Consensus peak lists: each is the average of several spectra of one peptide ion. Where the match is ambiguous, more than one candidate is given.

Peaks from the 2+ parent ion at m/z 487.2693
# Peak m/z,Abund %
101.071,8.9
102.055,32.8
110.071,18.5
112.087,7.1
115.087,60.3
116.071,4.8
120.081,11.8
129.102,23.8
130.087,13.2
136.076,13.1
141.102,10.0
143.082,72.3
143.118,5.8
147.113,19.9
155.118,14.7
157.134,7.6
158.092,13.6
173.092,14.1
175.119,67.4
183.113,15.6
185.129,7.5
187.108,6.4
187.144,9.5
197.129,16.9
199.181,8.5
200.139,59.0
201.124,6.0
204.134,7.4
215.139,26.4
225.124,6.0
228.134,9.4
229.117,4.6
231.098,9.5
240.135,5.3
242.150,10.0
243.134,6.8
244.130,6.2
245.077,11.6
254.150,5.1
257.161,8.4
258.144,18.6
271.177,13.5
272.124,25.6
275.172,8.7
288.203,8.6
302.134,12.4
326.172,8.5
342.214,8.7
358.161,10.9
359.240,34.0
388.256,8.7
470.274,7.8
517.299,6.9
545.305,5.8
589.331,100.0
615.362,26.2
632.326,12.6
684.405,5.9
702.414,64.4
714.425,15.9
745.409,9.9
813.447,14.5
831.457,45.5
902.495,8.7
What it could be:
* AAELTEALR	confident, 99%
Elemental formula: C41H72N12O15
Share of listed intensity explained: 61%
Cleavages seen: 7 of 8
Peak identities:
mz,ion
102.055,imm. E
112.087,imm. R-NH3
115.087,a2
143.082,b2
157.134,int(AL-CO)
158.092,y1-NH3
175.119,y1
185.129,int(AL)
187.144,int(LT-CO)
197.129,int(LT-H2O)
215.139,int(LT)
225.124,int(EL-H2O)
231.098,int(TE)
243.134,int(EL)
244.130,a3
271.177,y2-NH3
272.124,b3
288.203,y2
302.134,int(TEA)
342.214,y3-NH3
359.240,y3
470.274,y4-H2O
589.331,y5
684.405,y6-H2O
702.414,y6
813.447,y7-H2O
831.457,y7
902.495,y8

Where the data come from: Sample species: Escherichia coli. The fragmentation method was HCD.